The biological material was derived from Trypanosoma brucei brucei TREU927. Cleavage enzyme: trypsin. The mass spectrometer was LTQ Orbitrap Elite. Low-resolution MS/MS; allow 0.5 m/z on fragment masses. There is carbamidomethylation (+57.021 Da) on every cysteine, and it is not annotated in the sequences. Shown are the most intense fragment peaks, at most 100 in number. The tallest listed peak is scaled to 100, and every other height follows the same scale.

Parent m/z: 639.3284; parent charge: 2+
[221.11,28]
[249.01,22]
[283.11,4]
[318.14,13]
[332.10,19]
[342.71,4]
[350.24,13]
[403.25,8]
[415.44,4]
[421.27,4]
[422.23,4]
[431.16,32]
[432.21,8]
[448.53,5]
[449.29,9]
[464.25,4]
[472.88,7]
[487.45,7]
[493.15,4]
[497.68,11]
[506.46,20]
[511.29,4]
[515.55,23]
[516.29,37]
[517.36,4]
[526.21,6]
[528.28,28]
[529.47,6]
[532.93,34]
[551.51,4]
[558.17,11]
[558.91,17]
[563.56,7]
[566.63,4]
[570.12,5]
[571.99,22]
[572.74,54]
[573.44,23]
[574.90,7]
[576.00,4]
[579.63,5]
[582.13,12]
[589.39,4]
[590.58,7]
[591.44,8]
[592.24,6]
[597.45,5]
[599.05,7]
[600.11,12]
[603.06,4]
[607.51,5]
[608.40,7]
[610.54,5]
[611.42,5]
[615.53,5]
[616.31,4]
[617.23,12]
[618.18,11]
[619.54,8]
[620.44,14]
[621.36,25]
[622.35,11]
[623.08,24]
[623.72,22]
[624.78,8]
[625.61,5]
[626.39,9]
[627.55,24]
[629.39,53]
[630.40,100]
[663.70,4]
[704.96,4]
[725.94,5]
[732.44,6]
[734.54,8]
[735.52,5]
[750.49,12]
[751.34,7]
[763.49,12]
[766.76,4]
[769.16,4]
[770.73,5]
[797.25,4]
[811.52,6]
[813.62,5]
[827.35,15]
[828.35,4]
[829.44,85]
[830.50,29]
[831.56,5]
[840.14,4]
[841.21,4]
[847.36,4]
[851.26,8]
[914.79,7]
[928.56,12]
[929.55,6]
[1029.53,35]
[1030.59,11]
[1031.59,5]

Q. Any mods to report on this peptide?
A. The answer is no.

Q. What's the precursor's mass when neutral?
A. The m/z less the proton mass (1.00728), all multiplied by 2, is 1276.642 Da.

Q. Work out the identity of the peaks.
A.
| m/z | ion |
|---|---|
| 318.14 | y3 |
| 528.28 | y5 |
| 829.44 | y7 |
| 928.56 | y8 |
| 1029.53 | y9 |
| 249.01 | b2 |
| 350.24 | b3 |
| 449.29 | b4 |
| 847.36 | b7 |
| 511.29 | y5-NH3 |
| 332.10 | b3-H2O |
| 617.23 | b5-H2O |
| 221.11 | a2 |
| 421.27 | a4 |
| 431.16 | y4 or b4-H2O |
| 630.40 | precursor-H2O^2+ |
| 529.47 | y5 isotope |
| 830.50 | y7 isotope |
| 929.55 | y8 isotope |
| 1030.59 | y9 isotope |

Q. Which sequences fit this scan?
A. TFTVWDPIGNK
Posterior probability: 99%

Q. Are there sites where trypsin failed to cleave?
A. Missed cleavages: none.